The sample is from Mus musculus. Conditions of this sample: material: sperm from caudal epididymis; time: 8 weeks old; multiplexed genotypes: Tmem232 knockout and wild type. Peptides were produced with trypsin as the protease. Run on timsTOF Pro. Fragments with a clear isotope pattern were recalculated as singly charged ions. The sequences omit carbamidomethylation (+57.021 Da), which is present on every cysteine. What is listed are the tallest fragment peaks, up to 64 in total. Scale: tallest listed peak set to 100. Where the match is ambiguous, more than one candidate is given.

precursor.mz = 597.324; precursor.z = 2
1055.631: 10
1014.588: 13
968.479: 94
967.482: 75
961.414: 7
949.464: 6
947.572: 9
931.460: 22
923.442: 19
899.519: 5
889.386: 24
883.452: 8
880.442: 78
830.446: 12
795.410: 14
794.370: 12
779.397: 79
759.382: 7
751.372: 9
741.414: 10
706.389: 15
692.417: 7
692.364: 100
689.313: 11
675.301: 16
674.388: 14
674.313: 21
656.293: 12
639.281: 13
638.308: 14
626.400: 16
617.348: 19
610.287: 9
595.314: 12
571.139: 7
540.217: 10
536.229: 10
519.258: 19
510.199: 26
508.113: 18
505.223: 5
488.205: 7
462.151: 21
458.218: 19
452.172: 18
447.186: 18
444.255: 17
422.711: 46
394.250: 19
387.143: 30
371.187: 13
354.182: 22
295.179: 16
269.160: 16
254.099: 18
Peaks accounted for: y5 = 595.314; y6 = 692.364; y7 = 779.397; y8 = 880.442; y9-H2O = 949.464; y9 = 967.482
Suggested sequence: ILSTSPSDVFK
Posterior probability: 0.99
Mods: none; Calculated mass: 1192.6340 Da; Explained intensity: 30%; From protein: Mitochondrial inner membrane protease subunit 1 (Immp1l, Q9CQU8); Location: 93-103